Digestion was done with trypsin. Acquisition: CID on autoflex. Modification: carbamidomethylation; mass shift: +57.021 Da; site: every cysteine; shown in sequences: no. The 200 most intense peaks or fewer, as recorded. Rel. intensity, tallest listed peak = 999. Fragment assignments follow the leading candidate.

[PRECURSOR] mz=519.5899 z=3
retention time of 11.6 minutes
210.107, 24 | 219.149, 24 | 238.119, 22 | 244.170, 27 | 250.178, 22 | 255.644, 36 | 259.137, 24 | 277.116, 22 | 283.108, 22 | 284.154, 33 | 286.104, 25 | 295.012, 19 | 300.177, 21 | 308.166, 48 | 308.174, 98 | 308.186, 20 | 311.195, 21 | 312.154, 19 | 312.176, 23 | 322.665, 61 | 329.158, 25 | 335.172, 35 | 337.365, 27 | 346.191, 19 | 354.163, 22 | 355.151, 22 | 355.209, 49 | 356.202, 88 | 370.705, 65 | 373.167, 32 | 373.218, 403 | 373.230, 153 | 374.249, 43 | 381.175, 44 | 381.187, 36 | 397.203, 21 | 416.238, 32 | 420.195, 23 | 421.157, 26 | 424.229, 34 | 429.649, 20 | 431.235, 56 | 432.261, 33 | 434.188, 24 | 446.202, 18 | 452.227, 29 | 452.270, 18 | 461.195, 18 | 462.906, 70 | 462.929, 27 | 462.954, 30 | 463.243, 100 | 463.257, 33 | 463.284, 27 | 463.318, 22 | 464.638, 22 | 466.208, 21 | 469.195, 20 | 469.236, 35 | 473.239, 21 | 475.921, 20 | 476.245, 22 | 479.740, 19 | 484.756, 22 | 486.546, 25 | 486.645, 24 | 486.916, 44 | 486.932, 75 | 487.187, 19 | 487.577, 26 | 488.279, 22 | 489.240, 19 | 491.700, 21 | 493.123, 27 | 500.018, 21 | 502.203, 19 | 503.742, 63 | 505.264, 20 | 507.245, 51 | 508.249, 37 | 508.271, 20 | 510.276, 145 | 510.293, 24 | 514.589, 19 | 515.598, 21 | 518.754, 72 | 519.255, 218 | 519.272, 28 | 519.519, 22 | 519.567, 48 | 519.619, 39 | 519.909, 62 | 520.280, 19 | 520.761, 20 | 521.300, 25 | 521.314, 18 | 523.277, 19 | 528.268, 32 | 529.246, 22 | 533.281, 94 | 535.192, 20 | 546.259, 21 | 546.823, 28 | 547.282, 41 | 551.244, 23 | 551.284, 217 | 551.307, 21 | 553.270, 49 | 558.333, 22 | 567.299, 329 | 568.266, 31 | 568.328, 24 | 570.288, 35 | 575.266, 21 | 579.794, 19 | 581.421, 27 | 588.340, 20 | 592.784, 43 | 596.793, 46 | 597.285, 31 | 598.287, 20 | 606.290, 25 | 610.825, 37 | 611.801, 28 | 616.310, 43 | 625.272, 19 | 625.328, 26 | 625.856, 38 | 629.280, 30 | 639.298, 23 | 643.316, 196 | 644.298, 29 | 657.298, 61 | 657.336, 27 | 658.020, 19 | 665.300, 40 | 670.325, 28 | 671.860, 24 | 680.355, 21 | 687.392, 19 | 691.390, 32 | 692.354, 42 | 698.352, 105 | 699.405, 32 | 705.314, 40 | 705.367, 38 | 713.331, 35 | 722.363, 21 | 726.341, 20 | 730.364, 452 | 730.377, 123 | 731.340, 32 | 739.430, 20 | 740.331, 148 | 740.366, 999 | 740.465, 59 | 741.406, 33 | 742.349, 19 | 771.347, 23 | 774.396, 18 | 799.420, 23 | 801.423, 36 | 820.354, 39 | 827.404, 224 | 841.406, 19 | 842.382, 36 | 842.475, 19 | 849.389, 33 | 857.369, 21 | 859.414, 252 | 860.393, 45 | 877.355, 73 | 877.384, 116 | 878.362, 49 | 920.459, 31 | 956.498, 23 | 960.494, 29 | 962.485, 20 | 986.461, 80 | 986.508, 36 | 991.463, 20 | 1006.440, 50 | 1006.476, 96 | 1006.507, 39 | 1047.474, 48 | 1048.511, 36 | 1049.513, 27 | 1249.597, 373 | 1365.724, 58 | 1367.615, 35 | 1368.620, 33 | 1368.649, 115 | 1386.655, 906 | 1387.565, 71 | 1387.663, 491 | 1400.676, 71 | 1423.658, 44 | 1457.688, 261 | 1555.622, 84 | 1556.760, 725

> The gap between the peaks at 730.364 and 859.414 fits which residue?
gap=129.050; residue=glutamate (E); residue mass=129.043

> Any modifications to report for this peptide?
None.

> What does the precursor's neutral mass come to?
1555.748 Da, obtained as 3 × (m/z − 1.00728).

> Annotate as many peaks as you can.
y4^2	255.644
y2-NH3	259.137
y5^2	284.154
b3	308.174
y3-H2O	355.209
y3	373.218
internal-HGSV	381.187
a5	424.229
b5	452.227
y8^2	503.742
y4	510.276
b6-H2O	533.281
b6	551.284
y9^2	553.270
y5	567.299
b11^2	592.784
y10^2	596.793
b7-H2O	680.355
b7	698.352
y6-NH3	713.331
y6	730.364
b8	827.404
y7-H2O	841.406
y7-NH3	842.382
y7	859.414
y8	1006.476
b10	1047.474
y11	1249.597
y12-H2O	1368.649
y12	1386.655
y12 13C	1387.663
y13	1457.688
precursor	1556.760

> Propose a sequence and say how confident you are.
VAHGSVFEYGHPTR (confidence 99%)